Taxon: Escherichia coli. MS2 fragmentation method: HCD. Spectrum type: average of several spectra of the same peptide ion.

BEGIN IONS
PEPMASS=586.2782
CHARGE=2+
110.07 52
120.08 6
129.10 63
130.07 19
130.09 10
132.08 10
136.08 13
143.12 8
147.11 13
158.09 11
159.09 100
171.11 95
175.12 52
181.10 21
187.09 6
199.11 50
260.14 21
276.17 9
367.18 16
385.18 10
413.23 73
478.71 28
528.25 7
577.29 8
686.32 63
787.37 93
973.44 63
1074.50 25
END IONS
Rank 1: PTWTGTDHTR
How sure: 99%
Modified residues: none
Calculated mass: 1170.5418 Da
Bond coverage: 8 of 9
Protein: Phosphopentomutase (deoB, P0A6K6)
Residues: 352-361
Order taken from the database: G5-T6
Fragment annotation: H immonium 110.07 | y1-NH3 158.09 | W immonium 159.09 | a2 171.11 | y1 175.12 | b2-H2O 181.10 | b2 199.11 | y2 276.17 | b3-H2O 367.18 | b3 385.18 | y3 413.23 | y8-NH3^2 478.71 | y4 528.25 | y6 686.32 | y7 787.37 | y8 973.44 | y9 1074.50